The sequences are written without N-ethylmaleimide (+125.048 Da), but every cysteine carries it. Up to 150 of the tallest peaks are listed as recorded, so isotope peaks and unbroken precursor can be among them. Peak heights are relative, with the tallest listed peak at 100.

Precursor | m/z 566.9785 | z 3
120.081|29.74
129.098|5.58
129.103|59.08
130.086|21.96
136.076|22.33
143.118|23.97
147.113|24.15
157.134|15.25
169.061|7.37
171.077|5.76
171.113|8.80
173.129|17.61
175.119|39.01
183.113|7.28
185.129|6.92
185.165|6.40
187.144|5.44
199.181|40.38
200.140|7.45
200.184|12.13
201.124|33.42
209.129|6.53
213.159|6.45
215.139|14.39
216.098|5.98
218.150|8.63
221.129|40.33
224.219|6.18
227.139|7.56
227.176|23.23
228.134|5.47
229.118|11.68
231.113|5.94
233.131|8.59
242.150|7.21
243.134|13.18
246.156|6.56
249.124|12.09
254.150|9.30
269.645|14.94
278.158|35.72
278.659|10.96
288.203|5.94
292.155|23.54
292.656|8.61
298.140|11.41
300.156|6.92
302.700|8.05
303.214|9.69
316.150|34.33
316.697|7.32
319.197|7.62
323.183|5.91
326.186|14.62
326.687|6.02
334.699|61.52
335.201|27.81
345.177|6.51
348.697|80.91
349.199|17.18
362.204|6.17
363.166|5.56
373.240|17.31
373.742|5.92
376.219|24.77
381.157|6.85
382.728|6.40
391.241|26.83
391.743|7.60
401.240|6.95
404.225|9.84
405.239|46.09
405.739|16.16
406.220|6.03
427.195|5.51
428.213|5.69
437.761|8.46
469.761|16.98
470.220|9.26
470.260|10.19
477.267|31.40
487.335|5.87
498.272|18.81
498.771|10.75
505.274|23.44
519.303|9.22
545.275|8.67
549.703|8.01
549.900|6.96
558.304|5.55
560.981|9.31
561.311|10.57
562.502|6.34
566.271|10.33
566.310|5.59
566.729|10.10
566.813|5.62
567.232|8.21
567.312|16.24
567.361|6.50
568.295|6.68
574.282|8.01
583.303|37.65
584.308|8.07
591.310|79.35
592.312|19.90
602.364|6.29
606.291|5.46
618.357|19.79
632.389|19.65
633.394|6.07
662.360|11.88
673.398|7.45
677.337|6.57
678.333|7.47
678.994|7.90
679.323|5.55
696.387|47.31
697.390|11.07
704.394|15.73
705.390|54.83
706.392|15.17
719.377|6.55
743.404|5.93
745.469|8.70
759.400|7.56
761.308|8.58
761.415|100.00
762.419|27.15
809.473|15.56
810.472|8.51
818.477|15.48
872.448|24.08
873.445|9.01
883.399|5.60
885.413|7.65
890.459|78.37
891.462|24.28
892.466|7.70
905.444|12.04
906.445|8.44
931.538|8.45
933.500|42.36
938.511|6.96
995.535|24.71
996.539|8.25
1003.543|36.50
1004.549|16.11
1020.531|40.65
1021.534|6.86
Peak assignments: y1 = 147.113, y2 = 218.150, y3 = 319.197, y4 = 376.219, y5 = 477.267, y6 = 591.310, y7 = 704.394, y8 = 761.415, y9 = 890.459, y10 = 1003.543, y14^3 = 505.274, b3 = 323.183, b4 = 470.220, b5 = 583.303, b5^2 = 292.155, b6 = 696.387, b6^2 = 348.697, b7 = 809.473, b7^2 = 405.239, b8 = 938.511, b8^2 = 469.761, b9 = 995.535, b9^2 = 498.272, b12^2 = 662.360, y1-18 = 129.103, y1-17 = 130.086, y2-18 = 200.140, y2-17 = 201.124, y6-17 = 574.282, y8-18 = 743.404, y9-18 = 872.448, b4-64 = 406.220, b5-64 = 519.303, b6-64 = 632.389, b7-64 = 745.469, b9-64 = 931.538, precursor-18^3 = 560.981, internal-GI-28 = 143.118, internal-GI = 171.113, internal-IL-28 = 199.181, internal-LE-28 = 215.139, internal-NT = 216.098, internal-IL = 227.176, internal-IN = 228.134, internal-LE = 243.134, internal-LEG = 300.156, internal-IL-28 isotope = 200.184, b5^2 isotope = 292.656, b6^2 isotope = 349.199, b7^2 isotope = 405.739, b8^2 isotope = 470.260, b9^2 isotope = 498.771, precursor-18^3 isotope = 561.311, b5 isotope = 584.308, y6 isotope = 592.312, b6-64 isotope = 633.394, b6 isotope = 697.390, y8 isotope = 762.419, b7 isotope = 810.472, y9-18 isotope = 873.445, y9 isotope = 891.462, y9 2nd isotope = 892.466, b9 isotope = 996.539, y10 isotope = 1004.549
Likeliest peptide: KGHM[Oxidation]ILLEGINTGTAK
Confidence in the match: 99%
Other candidates: nothing close
Chemical formula: C73H127N21O23S
Theoretical neutral mass: 1697.9134 Da
Precursor mass error: +0.1 ppm
Bond coverage: 14 of 15
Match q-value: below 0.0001
From protein: Nuclear pore membrane glycoprotein 210 (Gp210, A1Z6H7)
Taxon: Drosophila melanogaster

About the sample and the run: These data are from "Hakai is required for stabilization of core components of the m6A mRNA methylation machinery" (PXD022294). The sample derives from Drosophila melanogaster. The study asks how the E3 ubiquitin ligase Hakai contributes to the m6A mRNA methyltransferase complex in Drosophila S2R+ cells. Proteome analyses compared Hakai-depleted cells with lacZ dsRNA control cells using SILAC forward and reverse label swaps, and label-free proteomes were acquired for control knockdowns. Conditions of this sample: strain: S2R+; material: cells; genotype: control knockdown (lacZ dsRNA). Proteolysis: trypsin. Data were collected with HCD fragmentation on Q Exactive Plus.